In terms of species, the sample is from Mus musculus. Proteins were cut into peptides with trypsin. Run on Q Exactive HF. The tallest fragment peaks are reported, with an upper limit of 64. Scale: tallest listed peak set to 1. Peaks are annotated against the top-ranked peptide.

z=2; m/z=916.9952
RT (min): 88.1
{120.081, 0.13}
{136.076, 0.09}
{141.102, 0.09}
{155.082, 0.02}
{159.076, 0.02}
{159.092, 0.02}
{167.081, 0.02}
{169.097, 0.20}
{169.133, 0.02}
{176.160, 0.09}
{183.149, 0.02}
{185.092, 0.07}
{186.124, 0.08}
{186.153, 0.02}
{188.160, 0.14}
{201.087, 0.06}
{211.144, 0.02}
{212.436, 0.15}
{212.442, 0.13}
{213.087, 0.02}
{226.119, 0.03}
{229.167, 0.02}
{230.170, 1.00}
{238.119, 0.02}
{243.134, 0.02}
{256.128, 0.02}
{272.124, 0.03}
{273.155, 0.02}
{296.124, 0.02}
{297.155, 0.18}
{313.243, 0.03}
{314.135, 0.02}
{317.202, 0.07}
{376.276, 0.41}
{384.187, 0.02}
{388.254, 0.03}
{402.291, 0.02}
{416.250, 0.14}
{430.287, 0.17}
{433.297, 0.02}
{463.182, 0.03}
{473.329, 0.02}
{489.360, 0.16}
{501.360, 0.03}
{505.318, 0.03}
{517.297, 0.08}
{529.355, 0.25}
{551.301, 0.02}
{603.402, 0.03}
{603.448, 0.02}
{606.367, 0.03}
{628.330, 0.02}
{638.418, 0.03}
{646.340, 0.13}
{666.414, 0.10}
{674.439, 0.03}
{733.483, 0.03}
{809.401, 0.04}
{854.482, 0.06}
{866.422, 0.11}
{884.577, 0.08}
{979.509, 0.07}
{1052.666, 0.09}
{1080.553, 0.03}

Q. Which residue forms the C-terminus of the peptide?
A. Residue: lysine (K).

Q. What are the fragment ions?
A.
120.081: immonium F
136.076: immonium Y
159.092: immonium W
230.170: whole tag
376.276: y1
388.254: a1
416.250: b1
505.318: y2
517.297: b2
606.367: y3
628.330: b3-H2O
646.340: b3
809.401: b4
854.482: y5
866.422: b5
979.509: b6
1080.553: b7

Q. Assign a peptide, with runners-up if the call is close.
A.
1) [TMT6plex]-WTEYGLTFTEK[TMT6plex] (99%)

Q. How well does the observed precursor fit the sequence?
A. Using the theoretical m/z of 916.9954, one obtains an error of -0.2 ppm.

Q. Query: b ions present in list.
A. b1, b2, b3, b4, b5, b6 and b7.

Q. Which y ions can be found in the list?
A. y1, y2, y3 and y5.